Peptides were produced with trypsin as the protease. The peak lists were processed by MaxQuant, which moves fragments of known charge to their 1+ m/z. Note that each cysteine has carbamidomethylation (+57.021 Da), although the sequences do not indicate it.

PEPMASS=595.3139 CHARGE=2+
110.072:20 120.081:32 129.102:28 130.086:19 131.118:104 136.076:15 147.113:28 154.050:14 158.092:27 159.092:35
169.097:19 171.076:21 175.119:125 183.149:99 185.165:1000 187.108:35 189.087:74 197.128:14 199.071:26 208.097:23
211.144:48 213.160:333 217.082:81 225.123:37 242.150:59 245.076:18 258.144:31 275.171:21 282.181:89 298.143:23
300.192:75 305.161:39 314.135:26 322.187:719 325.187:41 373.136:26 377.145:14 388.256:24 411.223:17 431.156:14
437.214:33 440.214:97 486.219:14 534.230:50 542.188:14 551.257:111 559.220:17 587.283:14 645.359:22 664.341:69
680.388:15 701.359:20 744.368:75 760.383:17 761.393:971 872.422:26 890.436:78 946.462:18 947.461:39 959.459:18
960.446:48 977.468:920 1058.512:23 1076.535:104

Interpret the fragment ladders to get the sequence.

The precursor ion at m/z 595.3139 carries charge 2+, so its neutral mass is 1188.613 Da.

y ions: C-terminus first, starting mass water plus a proton (19.018):
y1 175.119: +156.101 = R
y2 322.187: +147.068 = F
y3 437.214: +115.027 = D
y4 551.257: +114.043 = N
y5 664.341: +113.084 = L/I
y6 761.393: +97.052 = P
y7 890.436: +129.043 = E
y8 977.468: +87.032 = S
y9 1076.535: +99.067 = V
Difference between MH+ and the last y ion: 113.09 = L/I

b ladder from the N-terminus, baseline proton = 1.007:
b2 213.160: +212.153 = possibly L/I + V (order not shown)
b3 300.192: +87.032 = S

With a calculated mass of 1188.614 Da, IVSEPINDFR is the matched peptide. The masses do not tell L from I, so that choice is not read from the ladders.

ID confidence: near certain, 99%
Explained peaks:
120.081  immonium F
158.092  y1-NH3
169.097  int(VS-H2O)
175.119  y1
183.149  int(PI-CO)
185.165  a2
187.108  int(VS)
189.087  int(SE-CO)
199.071  int(SE-H2O)
211.144  int(PI)
213.160  b2
217.082  int(SE)
282.181  b3-H2O
300.192  b3
305.161  y2-NH3
314.135  int(SEP)
322.187  y2
325.187  int(PIN)
377.145  int(NDF)
411.223  b4-H2O
437.214  y3
440.214  int(PIND)
534.230  y4-NH3
551.257  y4
587.283  int(PINDF)
664.341  y5
744.368  y6-NH3
761.393  y6
872.422  y7-H2O
890.436  y7
959.459  y8-H2O
960.446  y8-NH3
977.468  y8
1076.535  y9